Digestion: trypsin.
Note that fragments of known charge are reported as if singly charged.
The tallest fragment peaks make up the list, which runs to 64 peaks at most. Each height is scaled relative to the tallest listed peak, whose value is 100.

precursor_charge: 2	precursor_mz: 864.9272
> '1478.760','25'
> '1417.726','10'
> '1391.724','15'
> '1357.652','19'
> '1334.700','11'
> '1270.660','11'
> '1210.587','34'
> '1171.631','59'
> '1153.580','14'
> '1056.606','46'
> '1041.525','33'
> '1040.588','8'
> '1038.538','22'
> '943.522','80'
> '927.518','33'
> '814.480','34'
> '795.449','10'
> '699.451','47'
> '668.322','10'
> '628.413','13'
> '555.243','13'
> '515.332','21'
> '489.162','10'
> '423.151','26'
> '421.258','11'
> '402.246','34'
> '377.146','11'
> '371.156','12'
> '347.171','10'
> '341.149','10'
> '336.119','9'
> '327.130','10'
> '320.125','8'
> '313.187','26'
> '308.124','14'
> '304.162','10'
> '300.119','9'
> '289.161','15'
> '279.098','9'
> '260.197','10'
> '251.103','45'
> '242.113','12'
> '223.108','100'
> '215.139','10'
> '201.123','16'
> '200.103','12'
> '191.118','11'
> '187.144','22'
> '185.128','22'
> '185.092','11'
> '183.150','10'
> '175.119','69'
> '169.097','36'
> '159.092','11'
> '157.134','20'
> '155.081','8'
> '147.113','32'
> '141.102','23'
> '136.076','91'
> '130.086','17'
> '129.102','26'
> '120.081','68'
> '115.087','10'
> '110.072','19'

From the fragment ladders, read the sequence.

The precursor m/z of 864.9272 at charge 2+ translates to a neutral mass of 1727.840 Da.

The y ions, taken from the C-terminus, build up from water plus a proton (19.018):
y1 175.119: +156.101 = R
y2 289.161: +114.042 = N
y3 402.246: +113.085 = L/I
y4 515.332: +113.086 = L/I
y5 628.413: +113.081 = L/I
y6 699.451: +71.038 = A
y7 814.480: +115.029 = D
y8 943.522: +129.042 = E
y9 1056.606: +113.084 = L/I
y10 1171.631: +115.025 = D
y11 1334.700: +163.069 = Y
y12 1391.724: +57.024 = G
y13 1478.760: +87.036 = S
The whole peptide (MH+) lies 250.09 above the last y ion, matching possibly S + Y

Together the steps give [gap 250.09]SGYDLEDALLLNR, with each open stretch written as its mass. L stands for leucine or isoleucine, which have the same mass.

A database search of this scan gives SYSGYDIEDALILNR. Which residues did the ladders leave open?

The gap of 250.09 is SY, calculated 250.095.
The peptide's calculated mass is 1727.837 Da.

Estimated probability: 0.99
Identified fragments: 136.076 imm Y, 157.134 int(AL-CO), 175.119 y(1), 185.128 int(AL), 223.108 a(2), 251.103 b(2), 279.098 int(YD), 289.161 y(2), 308.124 int(YSG), 320.125 b(3)-H2O, 336.119 int(GYD), 377.146 b(4)-H2O, 402.246 y(3), 423.151 int(SGYD), 515.332 y(4), 628.413 y(5), 699.451 y(6), 814.480 y(7), 943.522 y(8), 1056.606 y(9), 1171.631 y(10), 1334.700 y(11), 1391.724 y(12), 1478.760 y(13)